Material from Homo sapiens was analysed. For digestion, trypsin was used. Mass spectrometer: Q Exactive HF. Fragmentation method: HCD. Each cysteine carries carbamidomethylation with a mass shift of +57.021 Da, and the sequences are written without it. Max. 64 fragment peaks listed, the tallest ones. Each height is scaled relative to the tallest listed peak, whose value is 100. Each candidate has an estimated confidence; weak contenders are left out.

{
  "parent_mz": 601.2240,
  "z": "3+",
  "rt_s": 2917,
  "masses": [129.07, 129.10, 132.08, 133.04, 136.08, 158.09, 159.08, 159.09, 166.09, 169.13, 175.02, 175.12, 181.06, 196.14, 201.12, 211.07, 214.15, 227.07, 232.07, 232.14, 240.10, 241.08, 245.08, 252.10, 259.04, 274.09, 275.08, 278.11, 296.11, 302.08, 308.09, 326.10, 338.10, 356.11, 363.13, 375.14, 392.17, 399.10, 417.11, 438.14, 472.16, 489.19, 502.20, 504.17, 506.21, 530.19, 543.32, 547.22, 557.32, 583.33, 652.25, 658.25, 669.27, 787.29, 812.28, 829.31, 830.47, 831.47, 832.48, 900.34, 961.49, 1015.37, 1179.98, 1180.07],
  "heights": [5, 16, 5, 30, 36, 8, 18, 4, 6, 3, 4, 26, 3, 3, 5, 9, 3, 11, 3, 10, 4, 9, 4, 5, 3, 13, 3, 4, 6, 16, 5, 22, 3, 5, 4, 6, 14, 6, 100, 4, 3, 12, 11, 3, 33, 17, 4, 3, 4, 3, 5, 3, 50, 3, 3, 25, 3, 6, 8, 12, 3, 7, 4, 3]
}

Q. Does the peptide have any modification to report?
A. The answer is yes: an acetaldehyde adduct on the N-terminus.

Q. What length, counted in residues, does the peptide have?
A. 14 residues.

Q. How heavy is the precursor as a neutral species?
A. 1800.650 Da, the result of (m/z minus 1.00728) times 3.

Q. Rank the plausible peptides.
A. {"[Delta:H(2)C(2)]-DCDLQEDACYNCGR": "90%"}

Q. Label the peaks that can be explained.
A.
m/z 133.04: imm(C(cam))
m/z 136.08: imm(Y)
m/z 158.09: y1-NH3
m/z 175.12: y1
m/z 227.07: ED-H2O internal
m/z 232.07: AC internal
m/z 232.14: y2
m/z 245.08: ED internal
m/z 274.09: a2
m/z 275.08: NC internal
m/z 278.11: YN internal
m/z 302.08: b2
m/z 375.14: y3-NH3
m/z 392.17: y3
m/z 399.10: b3-H2O
m/z 417.11: b3
m/z 438.14: CYN internal
m/z 489.19: y4-NH3
m/z 502.20: a4
m/z 506.21: y4
m/z 530.19: b4
m/z 652.25: y5-NH3
m/z 658.25: b5
m/z 669.27: y5
m/z 787.29: b6
m/z 812.28: y6-NH3
m/z 829.31: y6
m/z 900.34: y7
m/z 1015.37: y8

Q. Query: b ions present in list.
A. b2, b3, b4, b5 and b6.

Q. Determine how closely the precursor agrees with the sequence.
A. Theoretical m/z 601.2240; mass error 0.0 ppm.